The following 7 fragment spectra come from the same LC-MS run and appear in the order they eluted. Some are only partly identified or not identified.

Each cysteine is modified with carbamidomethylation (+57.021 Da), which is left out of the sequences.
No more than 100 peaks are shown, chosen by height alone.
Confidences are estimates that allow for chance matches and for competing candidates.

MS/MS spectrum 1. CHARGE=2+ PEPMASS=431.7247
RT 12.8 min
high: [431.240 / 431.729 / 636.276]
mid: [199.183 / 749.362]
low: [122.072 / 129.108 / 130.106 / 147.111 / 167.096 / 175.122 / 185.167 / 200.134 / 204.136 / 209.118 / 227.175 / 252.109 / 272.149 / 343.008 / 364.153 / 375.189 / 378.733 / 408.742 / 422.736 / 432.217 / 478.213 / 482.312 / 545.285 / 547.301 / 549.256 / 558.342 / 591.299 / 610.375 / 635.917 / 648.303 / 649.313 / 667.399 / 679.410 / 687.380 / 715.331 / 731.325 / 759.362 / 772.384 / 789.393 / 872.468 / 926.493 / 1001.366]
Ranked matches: {"IISANGCK": 0.75}
Fragment annotation: y1 (147.111), a2 (199.183), b2 (227.175), y7^2+ (375.189), prec^2+ (431.729), y4 (478.213), y5 (549.256), y6 (636.276), y7 (749.362)

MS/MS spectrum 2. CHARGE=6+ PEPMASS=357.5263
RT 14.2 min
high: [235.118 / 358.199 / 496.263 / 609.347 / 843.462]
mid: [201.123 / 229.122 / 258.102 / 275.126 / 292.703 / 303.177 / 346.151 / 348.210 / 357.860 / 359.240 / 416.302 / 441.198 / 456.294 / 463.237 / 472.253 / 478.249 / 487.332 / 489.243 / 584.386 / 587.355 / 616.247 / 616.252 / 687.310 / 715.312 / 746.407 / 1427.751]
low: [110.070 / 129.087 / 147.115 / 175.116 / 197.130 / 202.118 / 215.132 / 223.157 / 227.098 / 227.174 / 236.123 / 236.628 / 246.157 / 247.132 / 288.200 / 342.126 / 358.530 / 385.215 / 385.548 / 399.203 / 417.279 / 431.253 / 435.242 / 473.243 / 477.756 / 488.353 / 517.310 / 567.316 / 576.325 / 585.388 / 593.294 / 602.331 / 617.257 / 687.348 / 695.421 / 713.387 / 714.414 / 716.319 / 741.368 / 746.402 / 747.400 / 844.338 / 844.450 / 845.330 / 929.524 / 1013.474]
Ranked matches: unknown

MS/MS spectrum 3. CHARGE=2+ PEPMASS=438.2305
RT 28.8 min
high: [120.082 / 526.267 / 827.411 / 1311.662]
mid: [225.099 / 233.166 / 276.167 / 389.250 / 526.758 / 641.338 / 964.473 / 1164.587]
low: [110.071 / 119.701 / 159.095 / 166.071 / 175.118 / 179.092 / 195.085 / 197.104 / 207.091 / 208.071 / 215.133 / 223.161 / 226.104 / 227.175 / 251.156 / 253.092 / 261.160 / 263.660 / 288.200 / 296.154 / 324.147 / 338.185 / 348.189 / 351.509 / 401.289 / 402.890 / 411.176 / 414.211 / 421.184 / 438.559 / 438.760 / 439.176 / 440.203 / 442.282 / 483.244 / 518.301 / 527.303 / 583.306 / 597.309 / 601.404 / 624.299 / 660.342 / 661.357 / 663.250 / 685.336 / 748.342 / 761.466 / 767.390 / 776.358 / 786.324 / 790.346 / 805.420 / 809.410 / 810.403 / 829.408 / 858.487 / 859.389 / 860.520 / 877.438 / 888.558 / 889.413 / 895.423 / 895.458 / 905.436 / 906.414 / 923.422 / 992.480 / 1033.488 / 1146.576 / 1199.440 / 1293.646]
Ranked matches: not identified
Seems to contain ions of: FLSHWDHITR (3+), giving y1 (175.118), b2 (261.160), y2 (276.167), b3 (348.189), y3 (389.250), y5 (641.338), y6 (827.411), b7 (923.422), y7 (964.473), y9 (1164.587)

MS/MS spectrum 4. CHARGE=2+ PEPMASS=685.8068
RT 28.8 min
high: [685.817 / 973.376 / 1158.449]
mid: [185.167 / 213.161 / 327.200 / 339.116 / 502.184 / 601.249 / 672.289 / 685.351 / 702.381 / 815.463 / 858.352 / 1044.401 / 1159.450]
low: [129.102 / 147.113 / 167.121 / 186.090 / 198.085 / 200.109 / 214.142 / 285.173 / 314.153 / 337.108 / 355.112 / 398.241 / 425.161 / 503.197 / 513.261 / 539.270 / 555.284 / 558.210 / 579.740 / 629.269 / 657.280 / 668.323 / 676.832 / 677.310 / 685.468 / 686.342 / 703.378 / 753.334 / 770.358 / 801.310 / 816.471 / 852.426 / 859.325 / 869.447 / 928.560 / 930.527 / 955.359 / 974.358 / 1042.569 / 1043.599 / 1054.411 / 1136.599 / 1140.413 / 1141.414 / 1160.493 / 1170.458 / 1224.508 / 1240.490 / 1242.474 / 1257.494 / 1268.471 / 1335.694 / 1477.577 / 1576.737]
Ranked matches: not identified

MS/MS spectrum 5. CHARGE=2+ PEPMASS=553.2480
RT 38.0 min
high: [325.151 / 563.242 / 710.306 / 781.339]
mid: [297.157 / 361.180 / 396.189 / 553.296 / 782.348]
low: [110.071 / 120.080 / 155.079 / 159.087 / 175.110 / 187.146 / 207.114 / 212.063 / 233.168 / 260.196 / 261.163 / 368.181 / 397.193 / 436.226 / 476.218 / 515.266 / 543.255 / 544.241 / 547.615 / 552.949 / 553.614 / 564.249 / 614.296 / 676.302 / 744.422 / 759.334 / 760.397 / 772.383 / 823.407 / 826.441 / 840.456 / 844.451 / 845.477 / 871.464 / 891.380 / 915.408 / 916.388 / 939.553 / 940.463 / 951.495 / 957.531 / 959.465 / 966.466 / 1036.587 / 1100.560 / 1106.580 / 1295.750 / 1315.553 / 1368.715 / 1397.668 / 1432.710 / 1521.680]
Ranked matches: unassigned

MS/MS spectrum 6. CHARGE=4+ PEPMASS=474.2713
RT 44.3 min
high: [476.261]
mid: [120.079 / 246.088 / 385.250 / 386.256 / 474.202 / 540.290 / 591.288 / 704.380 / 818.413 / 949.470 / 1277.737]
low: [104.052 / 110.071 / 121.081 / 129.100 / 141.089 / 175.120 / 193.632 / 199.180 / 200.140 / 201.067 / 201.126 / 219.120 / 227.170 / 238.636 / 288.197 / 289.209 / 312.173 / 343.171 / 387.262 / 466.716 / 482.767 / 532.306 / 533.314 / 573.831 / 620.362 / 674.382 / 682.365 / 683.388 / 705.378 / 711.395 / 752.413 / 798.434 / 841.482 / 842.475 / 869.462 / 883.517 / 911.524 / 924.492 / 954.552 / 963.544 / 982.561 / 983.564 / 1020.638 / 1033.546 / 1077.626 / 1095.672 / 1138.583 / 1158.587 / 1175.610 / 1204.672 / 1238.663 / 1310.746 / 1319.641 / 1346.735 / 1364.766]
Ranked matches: unidentified

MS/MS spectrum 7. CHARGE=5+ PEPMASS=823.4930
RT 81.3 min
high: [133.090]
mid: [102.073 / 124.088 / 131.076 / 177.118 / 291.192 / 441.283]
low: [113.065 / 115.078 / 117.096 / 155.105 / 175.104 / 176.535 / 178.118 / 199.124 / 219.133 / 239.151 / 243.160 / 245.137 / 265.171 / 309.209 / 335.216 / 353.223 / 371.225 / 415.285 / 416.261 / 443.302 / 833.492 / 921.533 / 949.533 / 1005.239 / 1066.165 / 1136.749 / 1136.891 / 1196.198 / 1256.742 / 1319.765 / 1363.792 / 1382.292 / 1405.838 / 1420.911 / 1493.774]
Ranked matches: no confident match

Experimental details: Proteolysis was carried out with trypsin.